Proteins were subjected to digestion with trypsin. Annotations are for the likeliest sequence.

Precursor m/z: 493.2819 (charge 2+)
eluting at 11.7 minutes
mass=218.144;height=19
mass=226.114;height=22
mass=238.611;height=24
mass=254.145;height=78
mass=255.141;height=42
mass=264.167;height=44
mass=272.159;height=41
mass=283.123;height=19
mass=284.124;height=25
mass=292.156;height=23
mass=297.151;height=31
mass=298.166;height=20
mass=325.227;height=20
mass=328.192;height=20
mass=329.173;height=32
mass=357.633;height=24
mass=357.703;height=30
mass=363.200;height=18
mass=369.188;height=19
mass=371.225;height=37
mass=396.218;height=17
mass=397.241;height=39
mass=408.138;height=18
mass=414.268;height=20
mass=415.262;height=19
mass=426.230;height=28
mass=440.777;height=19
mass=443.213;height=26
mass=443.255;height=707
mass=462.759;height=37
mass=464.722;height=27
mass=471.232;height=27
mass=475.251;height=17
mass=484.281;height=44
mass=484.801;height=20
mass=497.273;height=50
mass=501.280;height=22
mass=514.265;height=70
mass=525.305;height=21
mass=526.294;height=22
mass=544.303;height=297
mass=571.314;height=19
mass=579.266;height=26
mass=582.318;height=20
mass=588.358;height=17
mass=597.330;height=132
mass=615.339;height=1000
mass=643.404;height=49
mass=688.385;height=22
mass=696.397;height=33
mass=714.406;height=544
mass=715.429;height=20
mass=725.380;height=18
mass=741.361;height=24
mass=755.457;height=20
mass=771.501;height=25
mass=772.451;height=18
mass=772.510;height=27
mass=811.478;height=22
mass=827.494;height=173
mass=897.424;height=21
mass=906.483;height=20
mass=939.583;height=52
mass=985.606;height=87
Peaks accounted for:
615.339 y6
443.255 y4
714.406 y7
544.303 y5
827.494 y8
597.330 y6-H2O
254.145 b3-H2O
484.281 prec-H2O++
272.159 b3
371.225 b4
696.397 y7-H2O
297.151 int(PQA)
357.703 y7++
426.230 y4-NH3
526.294 y5-H2O
226.114 int(PQ)
328.192 y3-H2O
Leading candidate: GTLVATPQAK
Confidence: 0.99
Modified residues: none
Chemical formula: C43H76N12O14
Precursor error: -11.3 ppm
Cleavages seen: 5 of 9
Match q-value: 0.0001
Precursor neutral mass: 984.549 Da
Order taken from the database: G1-T2, P7-K10